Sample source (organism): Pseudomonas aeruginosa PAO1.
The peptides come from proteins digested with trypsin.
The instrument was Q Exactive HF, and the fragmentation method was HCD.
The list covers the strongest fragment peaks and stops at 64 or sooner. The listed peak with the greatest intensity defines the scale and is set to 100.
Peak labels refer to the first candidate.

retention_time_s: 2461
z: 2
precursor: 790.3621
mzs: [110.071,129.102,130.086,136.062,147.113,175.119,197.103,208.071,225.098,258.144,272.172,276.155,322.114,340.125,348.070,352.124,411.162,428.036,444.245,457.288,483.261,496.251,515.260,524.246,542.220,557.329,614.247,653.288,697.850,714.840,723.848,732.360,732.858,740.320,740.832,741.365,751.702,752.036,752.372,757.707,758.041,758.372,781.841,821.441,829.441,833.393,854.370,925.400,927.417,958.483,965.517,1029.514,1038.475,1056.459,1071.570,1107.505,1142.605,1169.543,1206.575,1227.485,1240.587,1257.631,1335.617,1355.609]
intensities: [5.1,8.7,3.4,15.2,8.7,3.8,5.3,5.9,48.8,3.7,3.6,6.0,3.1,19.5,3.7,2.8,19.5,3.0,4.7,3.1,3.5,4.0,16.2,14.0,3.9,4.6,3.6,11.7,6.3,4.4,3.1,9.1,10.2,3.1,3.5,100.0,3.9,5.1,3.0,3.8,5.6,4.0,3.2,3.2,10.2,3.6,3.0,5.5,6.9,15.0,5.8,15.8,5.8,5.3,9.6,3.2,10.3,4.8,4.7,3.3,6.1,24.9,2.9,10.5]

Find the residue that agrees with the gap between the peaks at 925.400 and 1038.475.
The gap equals 113.075 and corresponds to leucine or isoleucine (L/I), which has a residue mass of 113.084.

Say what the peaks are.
{"y1 +K": 147.11, "y2 +E": 276.16, "y4 +S[Phospho]V": 542.22, "y8": 927.42, "y9 +E": 1056.46, "y10 +L": 1169.54, "y11 +A": 1240.59, "y12 +D": 1355.61, "b2 +SH": 225.10, "b3 +D": 340.13, "b4 +A": 411.16, "b5 +L": 524.25, "b6 +E": 653.29, "b7 +S": 740.32, "b8 +N": 854.37, "b9 +A": 925.40, "b10 +L": 1038.48, "y1-H2O": 129.10, "y1-NH3": 130.09, "y2-H2O": 258.14, "y4-H3PO4": 444.25, "y5-H3PO4": 557.33, "y8-H3PO4": 829.44, "y9-H3PO4": 958.48, "y10-H3PO4": 1071.57, "y11-H3PO4": 1142.61, "y12-H3PO4": 1257.63, "y13-H3PO4++": 697.85, "b3-H2O": 322.11, "b11-H3PO4": 1107.51, "b12-H3PO4": 1206.58, "b13-H3PO4": 1335.62, "a2": 197.10, "a5": 496.25, "parent-H3PO4++": 741.37, "parent-NH3++": 781.84, "int(ALS[Phospho])": 352.12, "imm H": 110.07}

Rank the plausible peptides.
SHDALESNALS[Phospho]VEK (prob. 90%)